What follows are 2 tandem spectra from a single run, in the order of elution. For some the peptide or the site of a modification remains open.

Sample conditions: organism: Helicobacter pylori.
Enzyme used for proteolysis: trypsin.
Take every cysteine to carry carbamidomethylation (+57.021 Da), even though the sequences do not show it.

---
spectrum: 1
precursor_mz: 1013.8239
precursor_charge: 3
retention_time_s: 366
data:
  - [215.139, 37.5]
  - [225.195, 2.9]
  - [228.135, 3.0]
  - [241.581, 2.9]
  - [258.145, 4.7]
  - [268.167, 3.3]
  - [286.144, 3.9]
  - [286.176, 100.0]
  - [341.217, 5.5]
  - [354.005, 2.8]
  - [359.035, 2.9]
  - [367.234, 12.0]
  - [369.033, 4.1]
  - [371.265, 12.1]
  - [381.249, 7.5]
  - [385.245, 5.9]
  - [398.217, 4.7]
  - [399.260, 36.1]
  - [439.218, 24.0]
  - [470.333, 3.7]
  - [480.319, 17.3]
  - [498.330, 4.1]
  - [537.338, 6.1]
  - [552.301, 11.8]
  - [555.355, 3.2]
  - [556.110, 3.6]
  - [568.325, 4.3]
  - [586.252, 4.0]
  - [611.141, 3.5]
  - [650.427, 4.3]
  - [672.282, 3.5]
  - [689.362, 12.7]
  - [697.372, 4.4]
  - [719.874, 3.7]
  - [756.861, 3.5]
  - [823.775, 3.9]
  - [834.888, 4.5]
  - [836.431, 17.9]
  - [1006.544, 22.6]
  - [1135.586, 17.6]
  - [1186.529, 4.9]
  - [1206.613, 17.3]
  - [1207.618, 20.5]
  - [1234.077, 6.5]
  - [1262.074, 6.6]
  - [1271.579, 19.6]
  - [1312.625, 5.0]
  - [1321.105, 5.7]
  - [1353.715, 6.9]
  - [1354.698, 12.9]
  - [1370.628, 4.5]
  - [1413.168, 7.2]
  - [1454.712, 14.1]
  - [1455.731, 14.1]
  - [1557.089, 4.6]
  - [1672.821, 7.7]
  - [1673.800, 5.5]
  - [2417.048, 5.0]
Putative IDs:
1) TIALVGLGDQDTYSETFAEGIFHIYEK plus a sodium ion in place of a proton (+21.982 Da), site not determined, probable, 90%
Observed mass: 3038.450 Da
Identified fragments:
b2 215.139
int. GLG 228.135
y2-H2O 258.145
b3-H2O 268.167
b3 286.176
int. ALVG 341.217
a4 371.265
b4-H2O 381.249
int. IFH 398.217
b4 399.260
y3 439.218
a5 470.333
b5-H2O 480.319
b5 498.330
b6-H2O 537.338
y4 552.301
b6 555.355
b7-H2O 650.427
y5 689.362
y6 836.431
y8 1006.544
y9 1135.586
y20^2+ 1186.529
b12 1206.613
b12 iso1 1207.618
y21-H2O^2+ 1234.077
y22^2+ 1271.579
y23^2+ 1321.105
y25^2+ 1413.168
y12 1454.712

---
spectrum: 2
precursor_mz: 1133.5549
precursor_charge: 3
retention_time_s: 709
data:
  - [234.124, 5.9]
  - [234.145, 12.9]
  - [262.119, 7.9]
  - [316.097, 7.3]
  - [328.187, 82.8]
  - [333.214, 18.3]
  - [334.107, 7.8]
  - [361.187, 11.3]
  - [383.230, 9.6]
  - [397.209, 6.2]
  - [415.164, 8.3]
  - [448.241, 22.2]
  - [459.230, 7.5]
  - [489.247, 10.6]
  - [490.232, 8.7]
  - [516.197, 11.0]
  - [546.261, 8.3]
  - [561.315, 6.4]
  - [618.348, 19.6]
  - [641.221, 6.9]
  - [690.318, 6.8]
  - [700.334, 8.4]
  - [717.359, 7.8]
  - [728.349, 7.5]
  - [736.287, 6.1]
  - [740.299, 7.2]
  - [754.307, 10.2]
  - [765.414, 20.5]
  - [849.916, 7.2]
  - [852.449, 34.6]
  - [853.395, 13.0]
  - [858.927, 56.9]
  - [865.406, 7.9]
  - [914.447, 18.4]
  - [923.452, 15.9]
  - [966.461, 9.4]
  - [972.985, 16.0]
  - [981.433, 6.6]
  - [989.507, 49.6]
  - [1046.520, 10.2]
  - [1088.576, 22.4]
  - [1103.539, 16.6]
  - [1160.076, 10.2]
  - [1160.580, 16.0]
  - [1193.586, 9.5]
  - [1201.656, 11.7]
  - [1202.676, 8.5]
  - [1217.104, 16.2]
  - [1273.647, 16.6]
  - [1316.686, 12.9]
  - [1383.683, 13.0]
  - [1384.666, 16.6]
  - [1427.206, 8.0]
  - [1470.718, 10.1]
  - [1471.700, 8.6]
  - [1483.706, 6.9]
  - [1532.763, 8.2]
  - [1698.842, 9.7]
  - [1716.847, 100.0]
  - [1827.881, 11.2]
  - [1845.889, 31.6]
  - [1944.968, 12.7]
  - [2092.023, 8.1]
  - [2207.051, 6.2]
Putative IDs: not identified
Observed mass: 3397.643 Da